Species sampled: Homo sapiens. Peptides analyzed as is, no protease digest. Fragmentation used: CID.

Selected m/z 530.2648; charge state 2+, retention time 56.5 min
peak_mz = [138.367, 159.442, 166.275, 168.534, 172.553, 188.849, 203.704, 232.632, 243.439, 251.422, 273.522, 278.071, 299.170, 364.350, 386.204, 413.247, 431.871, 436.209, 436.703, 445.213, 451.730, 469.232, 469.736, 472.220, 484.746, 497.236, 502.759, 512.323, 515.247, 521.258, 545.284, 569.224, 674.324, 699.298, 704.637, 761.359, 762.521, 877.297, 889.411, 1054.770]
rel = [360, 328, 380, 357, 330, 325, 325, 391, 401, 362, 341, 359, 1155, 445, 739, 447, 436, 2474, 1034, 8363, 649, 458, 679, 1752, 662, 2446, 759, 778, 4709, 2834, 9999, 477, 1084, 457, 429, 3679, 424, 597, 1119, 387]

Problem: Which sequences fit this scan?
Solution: AVQSEPRSW - 99%

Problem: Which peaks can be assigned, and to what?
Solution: 545.284 y4, 674.324 y5 +E, 761.359 y6 +S, 889.411 y7 +Q, 445.213 y7^2+, 299.170 b3 +AVQ, 386.204 b4 +S, 515.247 b5 +E, 436.209 y7-18^2+, 436.703 y7-17^2+, 497.236 b5-18, 521.258 p-18^2+